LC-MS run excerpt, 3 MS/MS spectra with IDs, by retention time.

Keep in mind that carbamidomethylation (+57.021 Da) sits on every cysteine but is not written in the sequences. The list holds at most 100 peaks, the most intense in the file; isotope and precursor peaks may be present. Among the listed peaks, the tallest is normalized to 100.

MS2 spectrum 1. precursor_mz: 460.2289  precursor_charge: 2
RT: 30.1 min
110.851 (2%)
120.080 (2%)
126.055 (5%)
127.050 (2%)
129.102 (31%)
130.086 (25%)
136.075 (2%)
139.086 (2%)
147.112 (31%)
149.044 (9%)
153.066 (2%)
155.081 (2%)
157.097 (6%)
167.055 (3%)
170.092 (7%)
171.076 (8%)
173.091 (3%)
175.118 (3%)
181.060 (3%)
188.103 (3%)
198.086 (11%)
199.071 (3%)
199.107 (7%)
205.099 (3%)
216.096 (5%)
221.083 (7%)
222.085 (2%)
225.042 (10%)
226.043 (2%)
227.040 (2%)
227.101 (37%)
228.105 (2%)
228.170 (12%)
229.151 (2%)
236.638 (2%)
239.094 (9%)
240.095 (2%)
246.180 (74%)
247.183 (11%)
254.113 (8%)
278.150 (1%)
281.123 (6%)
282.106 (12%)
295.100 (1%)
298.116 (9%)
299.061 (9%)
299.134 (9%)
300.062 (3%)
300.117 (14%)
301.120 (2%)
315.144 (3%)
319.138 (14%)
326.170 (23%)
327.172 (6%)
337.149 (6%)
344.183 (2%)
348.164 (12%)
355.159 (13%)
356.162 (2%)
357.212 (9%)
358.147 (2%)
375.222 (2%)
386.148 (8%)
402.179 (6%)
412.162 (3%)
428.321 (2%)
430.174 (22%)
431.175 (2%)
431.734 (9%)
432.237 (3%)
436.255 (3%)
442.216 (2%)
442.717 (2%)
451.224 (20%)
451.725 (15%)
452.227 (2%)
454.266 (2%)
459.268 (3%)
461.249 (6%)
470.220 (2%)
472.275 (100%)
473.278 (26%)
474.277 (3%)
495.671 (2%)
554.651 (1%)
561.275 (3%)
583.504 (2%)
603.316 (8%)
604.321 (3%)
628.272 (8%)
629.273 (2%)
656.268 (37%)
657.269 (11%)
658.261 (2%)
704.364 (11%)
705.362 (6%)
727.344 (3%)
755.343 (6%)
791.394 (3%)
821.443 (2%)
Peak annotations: 147.112 y1 +K, 246.180 y2 +V, 375.222 y3 +E, 472.275 y4 +P, 236.638 y4++, 603.316 y5 +M, 704.364 y6 +T, 791.394 y7 +S, 216.096 b2 +QS, 129.102 y1-H2O, 130.086 y1-NH3, 228.170 y2-H2O, 229.151 y2-NH3, 357.212 y3-H2O, 454.266 y4-H2O, 198.086 b2-H2O, 199.071 b2-NH3, 299.134 b3-H2O, 300.117 b3-NH3, 430.174 b4-H2O, 656.268 b6-H2O, 755.343 b7-H2O, 188.103 a2, 451.224 parent-H2O++, 199.107 internal-PE-CO, 227.101 internal-PE, 326.170 internal-PEV, 228.105 internal-PE isotope, 247.183 y2 isotope, 301.120 b3-NH3 isotope, 327.172 internal-PEV isotope, 431.175 b4-H2O isotope, 451.725 parent-H2O++ isotope, 452.227 parent-H2O++ 2nd isotope, 473.278 y4 isotope, 474.277 y4 2nd isotope, 604.321 y5 isotope, 657.269 b6-H2O isotope, 705.362 y6 isotope
Match: QSTMPEVK
Match confidence: high

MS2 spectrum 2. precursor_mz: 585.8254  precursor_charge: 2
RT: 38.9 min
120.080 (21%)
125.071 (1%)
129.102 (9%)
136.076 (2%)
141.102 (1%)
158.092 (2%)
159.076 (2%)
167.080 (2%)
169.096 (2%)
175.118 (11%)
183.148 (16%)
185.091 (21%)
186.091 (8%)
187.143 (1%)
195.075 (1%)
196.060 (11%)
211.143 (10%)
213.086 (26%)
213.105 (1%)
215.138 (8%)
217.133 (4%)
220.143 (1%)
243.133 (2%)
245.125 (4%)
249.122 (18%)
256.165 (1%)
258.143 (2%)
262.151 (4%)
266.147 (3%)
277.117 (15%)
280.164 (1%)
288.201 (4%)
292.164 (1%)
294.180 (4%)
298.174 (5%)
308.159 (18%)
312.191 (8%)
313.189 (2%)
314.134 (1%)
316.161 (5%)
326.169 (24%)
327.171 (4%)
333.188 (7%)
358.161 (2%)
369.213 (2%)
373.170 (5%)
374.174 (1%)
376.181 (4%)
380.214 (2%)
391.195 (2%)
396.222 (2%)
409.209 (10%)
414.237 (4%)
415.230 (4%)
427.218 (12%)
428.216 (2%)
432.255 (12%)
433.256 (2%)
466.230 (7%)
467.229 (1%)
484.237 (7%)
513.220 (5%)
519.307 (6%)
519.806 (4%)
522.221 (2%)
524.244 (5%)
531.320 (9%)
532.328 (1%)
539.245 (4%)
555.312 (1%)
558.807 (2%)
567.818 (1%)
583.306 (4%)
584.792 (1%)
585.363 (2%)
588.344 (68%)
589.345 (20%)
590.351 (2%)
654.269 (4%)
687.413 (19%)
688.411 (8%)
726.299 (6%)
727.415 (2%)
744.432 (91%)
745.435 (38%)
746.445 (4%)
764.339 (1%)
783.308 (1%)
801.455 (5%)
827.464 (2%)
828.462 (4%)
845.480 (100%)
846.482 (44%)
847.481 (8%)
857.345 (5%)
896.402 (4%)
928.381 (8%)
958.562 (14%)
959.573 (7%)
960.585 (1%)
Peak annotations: 175.118 y1 +R, 262.151 y2 +S, 333.188 y3 +A, 432.255 y4 +V, 531.320 y5 +V, 588.344 y6 +G, 687.413 y7 +V, 744.432 y8 +G, 845.480 y9 +T, 958.562 y10 +I, 213.086 b2 +DP, 326.169 b3 +I, 427.218 b4 +T, 484.237 b5 +G, 583.306 b6 +V, 158.092 y1-NH3, 245.125 y2-NH3, 316.161 y3-NH3, 415.230 y4-NH3, 827.464 y9-H2O, 828.462 y9-NH3, 414.237 y9-H2O++, 519.307 y11-H2O++, 195.075 b2-H2O, 308.159 b3-H2O, 409.209 b4-H2O, 466.230 b5-H2O, 185.091 a2, 298.174 a3, 555.312 a6, 159.076 internal-TG, 183.148 internal-PI-CO, 187.143 internal-IT-CO, 211.143 internal-PI, 215.138 internal-IT, 256.165 internal-VGV, 258.143 internal-TGV, 294.180 internal-PIT-H2O, 312.191 internal-PIT, 369.213 internal-PITG, 327.171 b3 isotope, 433.256 y4 isotope, 467.229 b5-H2O isotope, 519.806 y11-H2O++ isotope, 532.328 y5 isotope, 589.345 y6 isotope, 590.351 y6 2nd isotope, 688.411 y7 isotope, 745.435 y8 isotope, 746.445 y8 2nd isotope, 846.482 y9 isotope, 847.481 y9 2nd isotope, 959.573 y10 isotope, 960.585 y10 2nd isotope
Match: DPITGVGVVASR
Match confidence: high

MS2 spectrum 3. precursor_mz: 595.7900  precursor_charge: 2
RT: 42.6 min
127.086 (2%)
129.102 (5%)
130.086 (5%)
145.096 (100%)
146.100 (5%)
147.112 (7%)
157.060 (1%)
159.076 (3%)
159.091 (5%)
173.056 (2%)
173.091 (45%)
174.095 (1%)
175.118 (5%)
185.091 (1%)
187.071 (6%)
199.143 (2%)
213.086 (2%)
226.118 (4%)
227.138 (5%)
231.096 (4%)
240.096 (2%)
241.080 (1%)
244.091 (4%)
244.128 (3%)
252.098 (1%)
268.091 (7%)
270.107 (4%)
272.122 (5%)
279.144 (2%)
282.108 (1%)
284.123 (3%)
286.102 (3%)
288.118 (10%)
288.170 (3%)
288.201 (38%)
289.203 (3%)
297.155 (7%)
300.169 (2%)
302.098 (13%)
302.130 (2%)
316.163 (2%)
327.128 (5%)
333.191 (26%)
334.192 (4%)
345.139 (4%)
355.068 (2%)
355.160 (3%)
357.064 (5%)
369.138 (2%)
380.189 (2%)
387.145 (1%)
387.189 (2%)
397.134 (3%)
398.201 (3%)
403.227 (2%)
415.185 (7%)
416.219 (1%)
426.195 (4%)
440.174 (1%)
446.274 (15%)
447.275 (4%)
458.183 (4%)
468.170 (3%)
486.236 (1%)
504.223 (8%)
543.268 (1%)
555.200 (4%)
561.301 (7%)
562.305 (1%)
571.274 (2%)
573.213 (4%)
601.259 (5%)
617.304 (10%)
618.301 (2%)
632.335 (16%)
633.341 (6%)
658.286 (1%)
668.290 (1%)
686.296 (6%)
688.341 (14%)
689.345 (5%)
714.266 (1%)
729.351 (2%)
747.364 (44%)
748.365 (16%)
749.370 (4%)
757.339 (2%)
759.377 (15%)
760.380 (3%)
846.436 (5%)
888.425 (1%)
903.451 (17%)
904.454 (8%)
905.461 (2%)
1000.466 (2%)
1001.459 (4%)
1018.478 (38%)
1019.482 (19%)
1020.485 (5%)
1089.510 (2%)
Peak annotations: 147.112 y1 +K, 333.191 y2 +W, 446.274 y3 +L, 561.301 y4 +D, 632.335 y5 +A, 747.364 y6 +D, 846.436 y7 +V, 903.451 y8 +G, 1018.478 y9 +D, 1089.510 y10 +A, 173.091 b2 +TA, 288.118 b3 +D, 345.139 b4 +G, 129.102 y1-H2O, 130.086 y1-NH3, 316.163 y2-NH3, 729.351 y6-H2O, 1000.466 y9-H2O, 1001.459 y9-NH3, 270.107 b3-H2O, 327.128 b4-H2O, 426.195 b5-H2O, 145.096 a2, 159.076 internal-AD-CO, 173.056 internal-DG, 187.071 internal-AD, 244.091 internal-ADG, 272.122 internal-DGV, 300.169 internal-LW, 302.098 internal-DAD, 486.236 internal-ADLW, 159.091 imm W, 146.100 a2 isotope, 174.095 b2 isotope, 334.192 y2 isotope, 447.275 y3 isotope, 562.305 y4 isotope, 633.341 y5 isotope, 748.365 y6 isotope, 749.370 y6 2nd isotope, 904.454 y8 isotope, 905.461 y8 2nd isotope, 1019.482 y9 isotope, 1020.485 y9 2nd isotope
Match: TADGVDADLWK
Match confidence: fairly high

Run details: The specimen is from Homo sapiens. For these spectra the fragmentation method was HCD.